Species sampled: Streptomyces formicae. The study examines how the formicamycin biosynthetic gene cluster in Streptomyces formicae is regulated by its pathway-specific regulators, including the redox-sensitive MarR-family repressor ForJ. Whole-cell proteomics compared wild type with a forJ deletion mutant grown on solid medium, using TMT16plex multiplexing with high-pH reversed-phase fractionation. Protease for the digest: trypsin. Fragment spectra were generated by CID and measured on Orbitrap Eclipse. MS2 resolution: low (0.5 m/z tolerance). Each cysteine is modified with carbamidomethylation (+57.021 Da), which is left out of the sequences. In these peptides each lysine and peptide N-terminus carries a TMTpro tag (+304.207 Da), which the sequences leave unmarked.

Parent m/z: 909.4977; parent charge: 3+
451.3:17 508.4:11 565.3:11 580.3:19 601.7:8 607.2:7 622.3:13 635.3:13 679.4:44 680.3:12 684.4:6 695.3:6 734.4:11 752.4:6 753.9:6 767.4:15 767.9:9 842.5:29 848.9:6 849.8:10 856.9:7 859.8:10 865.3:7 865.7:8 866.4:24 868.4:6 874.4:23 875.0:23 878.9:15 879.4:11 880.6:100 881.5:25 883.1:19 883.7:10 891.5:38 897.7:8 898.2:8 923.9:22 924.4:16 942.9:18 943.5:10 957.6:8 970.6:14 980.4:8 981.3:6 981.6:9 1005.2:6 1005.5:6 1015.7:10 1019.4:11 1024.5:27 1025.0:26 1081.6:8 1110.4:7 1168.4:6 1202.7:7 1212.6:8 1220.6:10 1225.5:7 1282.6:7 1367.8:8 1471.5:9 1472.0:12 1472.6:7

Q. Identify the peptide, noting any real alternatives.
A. TYVVIPGSVFFNQQYGGGGK (99%)

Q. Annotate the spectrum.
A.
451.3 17 y1
508.4 11 y2
565.3 11 y3
580.3 19 none
601.7 8 none
607.2 7 none
622.3 13 y4
635.3 13 none
679.4 44 y5
680.3 12 none
684.4 6 b10++
695.3 6 none
734.4 11 none
752.4 6 none
753.9 6 y11++
767.4 15 b4
767.9 9 none
842.5 29 y6
848.9 6 none
849.8 10 none
856.9 7 none
859.8 10 none
865.3 7 none
865.7 8 none
866.4 24 y14-H2O++
868.4 6 none
874.4 23 none
875.0 23 none
878.9 15 b13++
879.4 11 none
880.6 100 b5
881.5 25 b5 M+1
883.1 19 none
883.7 10 none
891.5 38 none
897.7 8 none
898.2 8 none
923.9 22 y15++
924.4 16 none
942.9 18 b14++
943.5 10 none
957.6 8 none
970.6 14 y7
980.4 8 y16++
981.3 6 none
981.6 9 none
1005.2 6 none
1005.5 6 none
1015.7 10 b15-H2O++
1019.4 11 none
1024.5 27 b15++
1025.0 26 none
1081.6 8 b17++ or y8-NH3
1110.4 7 none
1168.4 6 none
1202.7 7 b9-H2O
1212.6 8 y9
1220.6 10 b9
1225.5 7 none
1282.6 7 none
1367.8 8 b10
1471.5 9 none
1472.0 12 none
1472.6 7 none

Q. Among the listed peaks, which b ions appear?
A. b4, b5, b9, b10, b13, b14 and b15.